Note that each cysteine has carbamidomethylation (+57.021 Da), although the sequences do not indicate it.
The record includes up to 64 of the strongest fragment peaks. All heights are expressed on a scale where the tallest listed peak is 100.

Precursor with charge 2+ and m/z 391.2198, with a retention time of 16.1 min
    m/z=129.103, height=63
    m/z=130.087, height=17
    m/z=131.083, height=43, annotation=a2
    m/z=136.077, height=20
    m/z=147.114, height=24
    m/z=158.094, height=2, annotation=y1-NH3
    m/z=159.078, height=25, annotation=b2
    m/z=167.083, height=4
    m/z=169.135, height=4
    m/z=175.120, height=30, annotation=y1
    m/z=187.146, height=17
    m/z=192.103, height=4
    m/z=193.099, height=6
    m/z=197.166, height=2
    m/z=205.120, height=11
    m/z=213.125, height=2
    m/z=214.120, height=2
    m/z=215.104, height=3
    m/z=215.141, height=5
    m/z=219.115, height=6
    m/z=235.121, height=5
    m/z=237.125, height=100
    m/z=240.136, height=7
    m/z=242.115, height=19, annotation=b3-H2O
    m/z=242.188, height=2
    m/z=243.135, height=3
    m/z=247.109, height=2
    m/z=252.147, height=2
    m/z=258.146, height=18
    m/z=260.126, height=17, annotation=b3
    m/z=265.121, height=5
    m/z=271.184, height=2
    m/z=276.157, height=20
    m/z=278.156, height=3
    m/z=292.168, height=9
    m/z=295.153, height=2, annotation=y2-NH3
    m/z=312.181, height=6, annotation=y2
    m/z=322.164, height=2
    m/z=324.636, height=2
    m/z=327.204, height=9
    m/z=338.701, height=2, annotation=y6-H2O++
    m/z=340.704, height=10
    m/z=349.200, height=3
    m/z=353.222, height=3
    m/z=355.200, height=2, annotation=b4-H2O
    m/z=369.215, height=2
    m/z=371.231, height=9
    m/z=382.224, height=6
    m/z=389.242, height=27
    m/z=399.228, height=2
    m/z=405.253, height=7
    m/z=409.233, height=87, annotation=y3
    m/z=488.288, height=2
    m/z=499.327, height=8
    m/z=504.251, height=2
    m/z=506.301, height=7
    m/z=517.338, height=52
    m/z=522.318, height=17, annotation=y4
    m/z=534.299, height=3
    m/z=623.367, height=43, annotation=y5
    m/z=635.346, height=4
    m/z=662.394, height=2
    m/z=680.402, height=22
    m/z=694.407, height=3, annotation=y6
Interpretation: SATLPHR
Match confidence: 99%
Next best: none
Modified residues: none
Cleavages seen: 6 of 6
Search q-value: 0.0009
Source protein: Protein enabled (LOC113505047, A0A7E5WRE6)
Organism: Trichoplusia ni
Observed mass: 780.425 Da

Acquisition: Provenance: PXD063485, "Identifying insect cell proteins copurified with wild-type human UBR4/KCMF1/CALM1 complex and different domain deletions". Origin (species): Trichoplusia ni. Sample conditions: strain: High Five cells; material: purified recombinant human UBR4/KCMF1/CALM1 complex with copurified insect proteins; extract: HisTrap affinity and size-exclusion purification. Proteins were cut into peptides with trypsin. Note that the data were acquired on Orbitrap Exploris 480 with HCD fragmentation.